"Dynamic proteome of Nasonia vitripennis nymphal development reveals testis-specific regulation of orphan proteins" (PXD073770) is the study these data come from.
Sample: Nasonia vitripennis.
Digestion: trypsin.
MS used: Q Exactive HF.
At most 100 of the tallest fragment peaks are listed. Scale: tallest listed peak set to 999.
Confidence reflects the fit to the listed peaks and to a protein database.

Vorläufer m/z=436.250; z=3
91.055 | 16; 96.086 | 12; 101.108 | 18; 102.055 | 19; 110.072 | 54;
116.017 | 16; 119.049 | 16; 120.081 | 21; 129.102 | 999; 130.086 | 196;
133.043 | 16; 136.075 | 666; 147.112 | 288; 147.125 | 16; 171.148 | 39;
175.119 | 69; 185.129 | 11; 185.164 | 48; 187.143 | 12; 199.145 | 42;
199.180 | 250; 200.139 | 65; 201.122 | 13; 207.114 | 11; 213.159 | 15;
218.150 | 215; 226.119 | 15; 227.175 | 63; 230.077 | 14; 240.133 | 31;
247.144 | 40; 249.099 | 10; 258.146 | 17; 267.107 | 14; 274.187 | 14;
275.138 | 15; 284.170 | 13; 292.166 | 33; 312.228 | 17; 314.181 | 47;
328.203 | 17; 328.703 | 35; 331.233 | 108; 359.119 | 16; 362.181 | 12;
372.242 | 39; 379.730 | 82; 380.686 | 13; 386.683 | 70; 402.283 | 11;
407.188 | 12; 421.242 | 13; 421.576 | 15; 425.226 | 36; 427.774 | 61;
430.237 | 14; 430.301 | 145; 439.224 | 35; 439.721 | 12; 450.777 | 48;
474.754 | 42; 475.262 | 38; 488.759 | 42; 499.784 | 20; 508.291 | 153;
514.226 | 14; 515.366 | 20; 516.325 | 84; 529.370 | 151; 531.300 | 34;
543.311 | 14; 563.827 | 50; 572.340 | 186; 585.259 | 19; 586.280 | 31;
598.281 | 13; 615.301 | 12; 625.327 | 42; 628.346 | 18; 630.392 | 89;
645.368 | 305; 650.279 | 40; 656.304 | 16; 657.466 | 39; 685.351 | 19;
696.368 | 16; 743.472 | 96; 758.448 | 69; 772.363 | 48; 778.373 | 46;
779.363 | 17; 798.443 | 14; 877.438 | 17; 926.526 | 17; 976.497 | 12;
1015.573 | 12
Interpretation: YKDNEKVVIAK
Conf.: confident
Modifications: none | Chemical formula: C59H99N15O18 | Explained intensity: 64% | From protein: Protein disulfide-isomerase (100121753, A0A7M7G6G1) | Stretches of unproven order: N4-E5
Annotated peaks: y1 = 147.11; y2 = 218.15; y3 = 331.23; y4 = 430.30; y5 = 529.37; y6 = 657.47; y8(2+) = 450.78; y9 = 1015.57; y9(2+) = 508.29; y10(2+) = 572.34; b2 = 292.17; b3 = 407.19; b5 = 650.28; b6 = 778.37; b7 = 877.44; b7(2+) = 439.22; b8 = 976.50; b8(2+) = 488.76; y1-H2O = 129.10; y1-NH3 = 130.09; y2-H2O = 200.14; y2-NH3 = 201.12; y9-NH3(2+) = 499.78; y10-NH3(2+) = 563.83; b2-NH3 = 275.14; b6-H2O(2+) = 380.69; internal-VV-CO = 171.15; internal-IA = 185.13; internal-VI-CO = 185.16; internal-VV = 199.15; internal-VI = 213.16; internal-DN = 230.08; internal-EK-H2O = 240.13; internal-EK = 258.15; internal-VVI = 312.23; internal-DNE = 359.12; immonium K = 101.11; immonium E = 102.06; immonium Y = 136.08
Likely co-fragmented peptide: LLENKVR/2 at m/z 436.27, with y1 = 175.12; b2 = 227.18; y2 = 274.19; y3 = 402.28; y4 = 516.33; y5 = 645.37; y6 = 758.45